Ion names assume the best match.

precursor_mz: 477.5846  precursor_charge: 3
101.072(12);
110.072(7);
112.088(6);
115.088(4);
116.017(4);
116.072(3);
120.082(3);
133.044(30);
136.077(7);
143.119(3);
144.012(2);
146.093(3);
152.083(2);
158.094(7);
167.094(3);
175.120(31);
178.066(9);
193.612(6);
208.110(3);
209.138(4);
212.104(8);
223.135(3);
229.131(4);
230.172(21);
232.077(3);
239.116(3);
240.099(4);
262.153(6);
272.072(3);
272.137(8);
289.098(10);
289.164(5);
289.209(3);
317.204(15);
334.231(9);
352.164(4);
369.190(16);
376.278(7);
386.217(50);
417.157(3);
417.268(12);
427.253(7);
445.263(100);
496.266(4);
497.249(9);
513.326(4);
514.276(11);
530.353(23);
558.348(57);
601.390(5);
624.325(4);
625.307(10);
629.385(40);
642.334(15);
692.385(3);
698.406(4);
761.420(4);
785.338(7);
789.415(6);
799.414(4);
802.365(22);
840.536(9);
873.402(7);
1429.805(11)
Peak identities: 175.120 is y1 +R | 289.164 is y2 +N | 386.217 is y3 +P | 193.612 is y3(2+) | 514.276 is y4 +Q | 642.334 is y5 +Q | 802.365 is y6 +C[Carbamidomethyl] | 873.402 is y7 +A | 317.204 is b1 +[TMT6plex]-S | 445.263 is b2 +Q | 558.348 is b3 +I | 629.385 is b4 +A | 789.415 is b5 +C[Carbamidomethyl] | 158.094 is y1-NH3 | 272.137 is y2-NH3 | 369.190 is y3-NH3 | 496.266 is y4-H2O | 497.249 is y4-NH3 | 625.307 is y5-NH3 | 785.338 is y6-NH3 | 427.253 is b2-H2O | 289.209 is a1 | 417.268 is a2 | 530.353 is a3 | 601.390 is a4 | 761.420 is a5 | 212.104 is int(PN) | 232.077 is int(AC[Carbamidomethyl]) | 289.098 is int(C[Carbamidomethyl]Q) | 417.157 is int(C[Carbamidomethyl]QQ) | 101.072 is Imm-Q | 112.088 is Imm-R-NH3 | 133.044 is Imm-C(cam) | 230.172 is whole tag
Sequences that fit:
1) [TMT6plex]-SQIAC[Carbamidomethyl]QQPNR - 0.99
Molecular formula: C55[13C]4H100N19[15N]O19S
Bond coverage: 9 of 9
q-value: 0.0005
Protein match: OmpA family protein (H16_A0788, Q0KDI6)
Protein's organism: Cupriavidus necator
Precursor neutral mass: 1429.732 Da
Residues the ladder does not order: none

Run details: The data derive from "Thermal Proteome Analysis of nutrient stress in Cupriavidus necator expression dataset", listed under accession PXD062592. Species: Cupriavidus necator H16. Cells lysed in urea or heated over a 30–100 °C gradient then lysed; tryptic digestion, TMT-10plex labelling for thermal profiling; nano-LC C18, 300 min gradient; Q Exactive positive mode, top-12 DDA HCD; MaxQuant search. Enzyme used for proteolysis: trypsin. What were the spectra measured on? Q Exactive. Note that fragments of known charge are reported as if singly charged.